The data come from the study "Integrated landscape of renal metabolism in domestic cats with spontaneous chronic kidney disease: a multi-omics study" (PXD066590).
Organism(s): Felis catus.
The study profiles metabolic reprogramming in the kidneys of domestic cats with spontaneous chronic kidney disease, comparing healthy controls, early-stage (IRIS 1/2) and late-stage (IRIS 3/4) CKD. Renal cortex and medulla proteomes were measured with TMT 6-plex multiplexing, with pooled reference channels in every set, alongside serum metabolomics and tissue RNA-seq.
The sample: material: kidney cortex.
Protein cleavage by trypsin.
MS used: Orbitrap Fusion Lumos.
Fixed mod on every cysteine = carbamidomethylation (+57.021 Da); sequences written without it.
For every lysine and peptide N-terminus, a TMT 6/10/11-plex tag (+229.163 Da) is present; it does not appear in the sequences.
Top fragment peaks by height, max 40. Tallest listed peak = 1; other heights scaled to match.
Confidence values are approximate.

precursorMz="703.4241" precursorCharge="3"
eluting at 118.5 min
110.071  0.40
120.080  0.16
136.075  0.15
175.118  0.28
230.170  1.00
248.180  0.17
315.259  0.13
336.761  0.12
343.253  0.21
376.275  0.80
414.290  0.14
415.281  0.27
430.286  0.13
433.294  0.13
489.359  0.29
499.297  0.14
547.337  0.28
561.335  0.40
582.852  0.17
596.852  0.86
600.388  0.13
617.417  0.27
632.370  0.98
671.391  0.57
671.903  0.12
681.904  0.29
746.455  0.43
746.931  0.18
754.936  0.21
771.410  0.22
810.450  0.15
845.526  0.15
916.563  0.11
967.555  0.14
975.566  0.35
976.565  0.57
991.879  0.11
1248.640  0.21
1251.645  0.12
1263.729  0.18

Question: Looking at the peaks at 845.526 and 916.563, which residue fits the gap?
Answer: A residue mass of 71.037, that of alanine (A), matches the observed gap of 71.037.

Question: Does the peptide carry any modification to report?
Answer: No modifications to list.

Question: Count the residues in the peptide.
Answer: The peptide is 12 residues long.

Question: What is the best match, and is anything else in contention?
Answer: LKEYEAAVEQLK - 99%

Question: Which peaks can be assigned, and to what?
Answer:
m/z 136.075: imm(Y)
m/z 230.170: tag ion
m/z 315.259: a1
m/z 343.253: b1
m/z 376.275: y1
m/z 415.281: b3(2+)
m/z 489.359: y2
m/z 561.335: b5(2+)
m/z 596.852: b6(2+)
m/z 600.388: y3-NH3
m/z 617.417: y3
m/z 632.370: b7(2+)
m/z 681.904: b8(2+)
m/z 746.455: y4
m/z 810.450: b10(2+)
m/z 845.526: y5
m/z 916.563: y6
m/z 1263.729: b7